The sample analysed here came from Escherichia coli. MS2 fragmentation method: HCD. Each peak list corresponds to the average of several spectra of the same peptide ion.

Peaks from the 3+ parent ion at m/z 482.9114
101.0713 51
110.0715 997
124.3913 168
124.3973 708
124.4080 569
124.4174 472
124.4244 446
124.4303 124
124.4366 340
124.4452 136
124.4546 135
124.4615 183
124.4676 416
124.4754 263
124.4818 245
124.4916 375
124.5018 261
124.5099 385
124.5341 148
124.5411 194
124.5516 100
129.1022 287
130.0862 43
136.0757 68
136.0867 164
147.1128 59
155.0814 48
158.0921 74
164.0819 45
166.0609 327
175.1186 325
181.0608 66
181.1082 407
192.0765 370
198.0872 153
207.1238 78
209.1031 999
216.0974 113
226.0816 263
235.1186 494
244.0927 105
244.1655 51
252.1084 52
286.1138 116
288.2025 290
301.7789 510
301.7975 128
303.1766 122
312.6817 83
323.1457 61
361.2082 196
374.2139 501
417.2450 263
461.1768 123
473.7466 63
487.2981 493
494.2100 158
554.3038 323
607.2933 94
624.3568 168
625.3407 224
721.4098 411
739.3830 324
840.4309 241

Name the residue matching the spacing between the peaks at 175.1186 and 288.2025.
For a gap of 113.0839, the match is leucine or isoleucine (L/I), with residue mass 113.0841.

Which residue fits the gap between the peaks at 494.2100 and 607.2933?
It works out to 113.0833, which fits leucine or isoleucine (L/I) (residue mass 113.0841).

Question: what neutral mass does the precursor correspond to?
With 1.00728 as the proton mass, (m/z − 1.00728) × 3 = 1445.712 Da.

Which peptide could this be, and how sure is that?
1. AHNGNLTNAHELR, high

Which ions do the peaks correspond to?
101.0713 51 ?
110.0715 997 Imm-H
124.3913 168 ?
124.3973 708 ?
124.4080 569 ?
124.4174 472 ?
124.4244 446 ?
124.4303 124 ?
124.4366 340 ?
124.4452 136 ?
124.4546 135 ?
124.4615 183 ?
124.4676 416 ?
124.4754 263 ?
124.4818 245 ?
124.4916 375 ?
124.5018 261 ?
124.5099 385 ?
124.5341 148 ?
124.5411 194 ?
124.5516 100 ?
129.1022 287 ?
130.0862 43 ?
136.0757 68 ?
136.0867 164 ?
147.1128 59 ?
155.0814 48 ?
158.0921 74 y1-NH3
164.0819 45 ?
166.0609 327 ?
175.1186 325 y1
181.0608 66 ?
181.1082 407 a2
192.0765 370 ?
198.0872 153 ?
207.1238 78 ?
209.1031 999 b2
216.0974 113 ?
226.0816 263 ?
235.1186 494 ?
244.0927 105 ?
244.1655 51 ?
252.1084 52 ?
286.1138 116 int NGN
288.2025 290 y2
301.7789 510 ?
301.7975 128 ?
303.1766 122 ?
312.6817 83 ?
323.1457 61 b3
361.2082 196 ?
374.2139 501 ?
417.2450 263 y3
461.1768 123 ?
473.7466 63 ?
487.2981 493 ?
494.2100 158 b5
554.3038 323 y4
607.2933 94 b6
624.3568 168 ?
625.3407 224 y5
721.4098 411 ?
739.3830 324 y6
840.4309 241 y7

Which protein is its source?
Amidophosphoribosyltransferase (purF, P0AG16), residues 100 to 112.

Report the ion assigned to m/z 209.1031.
The peak at m/z 209.1031 comes from b2, that is, the first 2 residues (AH), charge 1+.

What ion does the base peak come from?
Ion: b2. m/z: 209.1031. Corresponds to the first 2 residues (AH), charge 1+.

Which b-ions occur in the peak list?
b2, b3, b5 and b6.